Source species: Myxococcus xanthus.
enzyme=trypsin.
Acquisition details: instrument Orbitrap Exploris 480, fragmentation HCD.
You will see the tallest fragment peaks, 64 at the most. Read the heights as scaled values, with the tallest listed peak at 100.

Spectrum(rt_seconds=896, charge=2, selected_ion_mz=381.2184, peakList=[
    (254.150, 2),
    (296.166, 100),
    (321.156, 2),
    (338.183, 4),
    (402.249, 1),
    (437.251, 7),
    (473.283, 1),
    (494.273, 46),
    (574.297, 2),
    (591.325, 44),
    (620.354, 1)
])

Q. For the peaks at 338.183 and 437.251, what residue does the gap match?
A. A residue mass of 99.068, that of valine (V), matches the observed gap of 99.068.

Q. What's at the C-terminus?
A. Arginine (R).

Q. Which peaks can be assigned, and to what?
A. 338.183 = y2 +YR | 437.251 = y3 +V | 494.273 = y4 +G | 591.325 = y5 +P | 296.166 = y5++ | 321.156 = y2-NH3 | 574.297 = y5-NH3 | 254.150 = internal PGV

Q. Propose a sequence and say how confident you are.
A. GLPGVYR
Chance of being right: 0.99

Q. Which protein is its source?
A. exoribonuclease II (BHS09_00140, A0AAF1D7Y4), residues 395 to 401 (shared; other genes: 1).